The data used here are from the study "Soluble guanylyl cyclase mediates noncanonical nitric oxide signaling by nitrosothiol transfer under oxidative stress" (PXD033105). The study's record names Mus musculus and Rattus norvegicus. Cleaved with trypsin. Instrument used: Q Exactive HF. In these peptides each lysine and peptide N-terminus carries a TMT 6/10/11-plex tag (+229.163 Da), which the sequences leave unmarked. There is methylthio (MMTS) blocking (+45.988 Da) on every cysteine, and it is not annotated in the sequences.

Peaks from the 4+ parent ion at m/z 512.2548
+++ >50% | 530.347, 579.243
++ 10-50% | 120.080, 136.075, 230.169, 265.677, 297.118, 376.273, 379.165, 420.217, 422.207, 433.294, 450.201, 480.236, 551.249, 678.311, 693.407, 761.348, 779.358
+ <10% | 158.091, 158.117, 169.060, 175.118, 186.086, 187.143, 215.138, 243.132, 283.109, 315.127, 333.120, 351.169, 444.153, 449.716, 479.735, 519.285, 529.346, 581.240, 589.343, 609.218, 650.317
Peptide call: CAEVTLEGQM[Oxidation]YPGK
Confidence in the match: near certain, 99%
Calculated monoisotopic mass: 2045.0038 Da
Matched intensity: 80%
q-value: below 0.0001
Fragment ions:
- y3+, 530.347
- b3+, 579.243
- immonium Y, 136.075
- tag ion, 230.169
- y2+, 433.294
- b4+, 678.311
- b2+, 450.201
- y1+, 376.273
- b5+, 779.358
- b5-H2O+, 761.348
- a3+, 551.249
- b1+, 379.165
- internal EGQ-H2O, 297.118
- y4+, 693.407
- a2+, 422.207
- y3++, 265.677
- internal GQM[Oxidation], 333.120
- internal TL-CO, 187.143
- internal GQ, 186.086
- a1+, 351.169
- internal TL, 215.138
- internal GQ-CO, 158.091
- internal LE, 243.132
- a4+, 650.317
- internal EGQ, 315.127